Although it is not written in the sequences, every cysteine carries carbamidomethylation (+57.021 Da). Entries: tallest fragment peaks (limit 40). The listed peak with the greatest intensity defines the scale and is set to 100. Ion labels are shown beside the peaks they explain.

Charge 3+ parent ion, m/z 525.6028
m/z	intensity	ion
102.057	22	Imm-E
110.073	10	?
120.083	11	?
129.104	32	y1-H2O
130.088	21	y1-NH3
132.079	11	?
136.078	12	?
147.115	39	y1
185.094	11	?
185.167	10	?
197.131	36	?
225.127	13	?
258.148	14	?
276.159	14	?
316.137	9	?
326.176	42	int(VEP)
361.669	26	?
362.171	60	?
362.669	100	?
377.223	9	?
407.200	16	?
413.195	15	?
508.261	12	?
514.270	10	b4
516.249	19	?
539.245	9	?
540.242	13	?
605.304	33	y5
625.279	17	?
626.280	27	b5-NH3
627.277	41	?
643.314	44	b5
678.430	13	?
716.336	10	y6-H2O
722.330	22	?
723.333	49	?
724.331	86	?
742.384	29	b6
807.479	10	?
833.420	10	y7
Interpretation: RIDEEVVEPEMTK - 90%
Modified residues: none; Precursor error: +13.2 ppm; Share of listed intensity explained: 32%; Bonds covered: 5 of 12; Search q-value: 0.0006; Protein's organism: Carnobacterium maltaromaticum; Measured neutral mass: 1573.787 Da; Residues the ladder does not order: R1-E4, V7-E8, P9-T12

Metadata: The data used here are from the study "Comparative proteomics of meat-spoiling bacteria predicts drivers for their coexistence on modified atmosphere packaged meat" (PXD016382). Sample conditions: material: bacterial cells; medium: meat simulation medium; time: exponential growth phase. Proteins were subjected to digestion with trypsin. MS/MS on Q Exactive HF-X, fragmentation by HCD.